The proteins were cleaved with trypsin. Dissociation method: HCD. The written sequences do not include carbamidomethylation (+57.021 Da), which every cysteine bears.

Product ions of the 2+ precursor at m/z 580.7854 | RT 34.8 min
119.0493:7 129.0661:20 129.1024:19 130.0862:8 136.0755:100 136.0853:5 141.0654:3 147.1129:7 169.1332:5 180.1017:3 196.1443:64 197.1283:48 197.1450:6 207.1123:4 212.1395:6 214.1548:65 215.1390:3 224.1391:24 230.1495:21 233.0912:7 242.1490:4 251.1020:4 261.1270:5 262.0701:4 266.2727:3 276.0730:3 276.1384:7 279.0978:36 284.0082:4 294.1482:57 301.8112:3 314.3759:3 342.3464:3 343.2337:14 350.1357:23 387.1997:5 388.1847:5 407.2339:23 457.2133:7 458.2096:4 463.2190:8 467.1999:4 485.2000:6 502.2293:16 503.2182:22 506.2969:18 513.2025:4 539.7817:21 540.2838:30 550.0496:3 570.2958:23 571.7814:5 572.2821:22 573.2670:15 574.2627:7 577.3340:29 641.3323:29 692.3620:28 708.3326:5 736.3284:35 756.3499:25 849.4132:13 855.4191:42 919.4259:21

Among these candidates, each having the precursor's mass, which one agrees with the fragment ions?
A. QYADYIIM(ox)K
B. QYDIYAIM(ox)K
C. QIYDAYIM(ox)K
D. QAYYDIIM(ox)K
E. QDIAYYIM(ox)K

QIYDAYIM(ox)K, labeled C.

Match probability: 0.99
Peak identities: 147.1129 = y1 | 294.1482 = y2 | 407.2339 = y3 | 570.2958 = y4 | 641.3323 = y5 | 756.3499 = y6 | 919.4259 = y7 | 242.1490 = b2 | 129.1024 = y1-H2O | 130.0862 = y1-NH3 | 230.1495 = y2-CH4SO | 276.1384 = y2-H2O | 343.2337 = y3-CH4SO | 506.2969 = y4-CH4SO | 577.3340 = y5-CH4SO | 692.3620 = y6-CH4SO | 855.4191 = y7-CH4SO | 224.1391 = b2-H2O | 387.1997 = b3-H2O | 388.1847 = b3-NH3 | 502.2293 = b4-H2O | 503.2182 = b4-NH3 | 573.2670 = b5-H2O | 736.3284 = b6-H2O | 849.4132 = b7-H2O | 214.1548 = a2 | 571.7814 = precursor-H2O 2+ | 251.1020 = internal YD-CO | 261.1270 = internal IM(ox) | 279.0978 = internal YD | 350.1357 = internal YDA | 463.2190 = internal IYDA | 136.0755 = immonium Y